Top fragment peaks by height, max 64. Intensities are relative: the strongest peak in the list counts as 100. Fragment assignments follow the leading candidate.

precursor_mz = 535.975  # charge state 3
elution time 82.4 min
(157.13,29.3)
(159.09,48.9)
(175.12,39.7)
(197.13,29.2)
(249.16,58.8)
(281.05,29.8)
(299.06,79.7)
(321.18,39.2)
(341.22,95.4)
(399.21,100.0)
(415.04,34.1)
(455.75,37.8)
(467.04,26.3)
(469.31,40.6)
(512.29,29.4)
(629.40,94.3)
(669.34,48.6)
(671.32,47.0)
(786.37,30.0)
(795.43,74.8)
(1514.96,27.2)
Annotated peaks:
- 341.22: y3
- 669.34: b5
- 399.21: b6++
- 455.75: b7++
- 512.29: b8++
Possible identities:
  LDRFHQLLLEPPK: 0.90
Calculated monoisotopic mass: 1604.9039 Da; Explained intensity: 30%; Cleavages seen: 5 of 12; From protein: Serine/threonine-protein phosphatase 6 regulatory subunit 1 (Ppp6r1, Q7TSI3); Measured neutral mass: 1604.903 Da

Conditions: Sample source (organism): Mus musculus. Digested with trypsin. Instrument: Orbitrap Exploris 480 (fragmentation by HCD).